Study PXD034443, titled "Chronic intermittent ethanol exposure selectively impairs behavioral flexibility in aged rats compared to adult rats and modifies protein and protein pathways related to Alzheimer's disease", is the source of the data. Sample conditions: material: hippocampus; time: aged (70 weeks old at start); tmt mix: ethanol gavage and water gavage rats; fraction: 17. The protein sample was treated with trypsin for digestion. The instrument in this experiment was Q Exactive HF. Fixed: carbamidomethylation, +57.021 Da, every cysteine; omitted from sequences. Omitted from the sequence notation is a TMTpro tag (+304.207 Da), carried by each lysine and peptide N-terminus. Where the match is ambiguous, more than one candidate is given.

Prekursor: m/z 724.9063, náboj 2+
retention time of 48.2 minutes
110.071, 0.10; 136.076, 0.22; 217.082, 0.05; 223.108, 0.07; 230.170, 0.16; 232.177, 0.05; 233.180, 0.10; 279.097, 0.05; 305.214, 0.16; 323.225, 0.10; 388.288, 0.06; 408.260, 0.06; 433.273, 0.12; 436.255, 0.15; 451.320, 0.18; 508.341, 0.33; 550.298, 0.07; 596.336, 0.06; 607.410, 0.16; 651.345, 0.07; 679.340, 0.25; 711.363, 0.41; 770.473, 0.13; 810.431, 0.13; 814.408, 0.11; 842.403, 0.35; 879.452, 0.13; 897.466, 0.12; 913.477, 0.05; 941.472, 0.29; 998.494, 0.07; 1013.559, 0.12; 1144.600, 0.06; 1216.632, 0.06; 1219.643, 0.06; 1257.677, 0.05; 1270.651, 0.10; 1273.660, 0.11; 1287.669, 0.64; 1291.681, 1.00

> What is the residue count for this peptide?
Length: 7 residues.

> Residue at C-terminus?
That is lysine (K).

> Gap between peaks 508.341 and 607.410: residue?
Difference 99.069, in line with valine (V) (residue mass 99.068).

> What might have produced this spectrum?
MNEYVGK (very high, 99%)

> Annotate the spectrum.
- y1+, 451.320
- y2+, 508.341
- y3+, 607.410
- y4+, 770.473
- y6+, 1013.559
- b1+, 436.255
- b2+, 550.298
- b3+, 679.340
- b4+, 842.403
- b5+, 941.472
- b6+, 998.494
- a1+, 408.260
- a3+, 651.345
- a4+, 814.408
- a5+, 913.477
- Y immonium, 136.076
- whole tag, 305.214

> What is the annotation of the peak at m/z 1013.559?
The peak at m/z 1013.559 belongs to y6+, i.e. the last 6 residues (NEYVGK), charge 1+.

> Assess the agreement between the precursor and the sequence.
Against the calculated m/z of 724.9068, the error is -0.7 ppm.

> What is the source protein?
Hamartin (Tsc1, Q9Z136), residues 76 to 82.

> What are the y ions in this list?
y1, y2, y3, y4 and y6.